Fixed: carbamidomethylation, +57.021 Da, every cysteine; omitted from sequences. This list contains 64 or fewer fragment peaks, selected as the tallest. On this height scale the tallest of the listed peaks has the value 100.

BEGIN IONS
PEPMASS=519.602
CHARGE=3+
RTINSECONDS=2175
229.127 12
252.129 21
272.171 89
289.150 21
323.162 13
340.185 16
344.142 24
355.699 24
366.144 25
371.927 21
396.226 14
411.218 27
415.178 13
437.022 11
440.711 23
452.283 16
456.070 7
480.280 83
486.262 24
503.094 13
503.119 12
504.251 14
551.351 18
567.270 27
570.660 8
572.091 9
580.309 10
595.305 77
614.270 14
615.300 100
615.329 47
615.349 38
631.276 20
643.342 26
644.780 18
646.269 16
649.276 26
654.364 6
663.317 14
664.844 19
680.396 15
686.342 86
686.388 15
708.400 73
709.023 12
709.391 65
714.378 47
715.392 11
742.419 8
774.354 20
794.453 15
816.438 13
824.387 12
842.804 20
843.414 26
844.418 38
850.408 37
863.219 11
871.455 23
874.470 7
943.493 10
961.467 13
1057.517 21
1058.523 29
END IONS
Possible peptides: {"VEPPTALYAEVDPR": "99%"}
Mods: none; Calculated monoisotopic mass: 1555.7882 Da; Intensity explained: 40%; Cleavages seen: 7 of 13; Protein: Portal protein (11, Q9B0B0); Location: 149-162; Protein's organism: Mycobacterium phage; Measured neutral mass: 1555.784 Da
Fragment matches: 272.171: y2+, 344.142: internal EVD, 415.178: internal AEVD, 480.280: internal PPTAL, 486.262: y4+, 595.305: b6+, 615.300: y5+, 643.342: internal PPTALY, 664.844: y12++, 680.396: a7+, 686.342: y6+, 708.400: b7+, 871.455: b8+

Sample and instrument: The sample material stems from Mycobacterium phage Bxb1. Protein digestion was performed with trypsin. What were the spectra measured on? timsTOF Pro 2.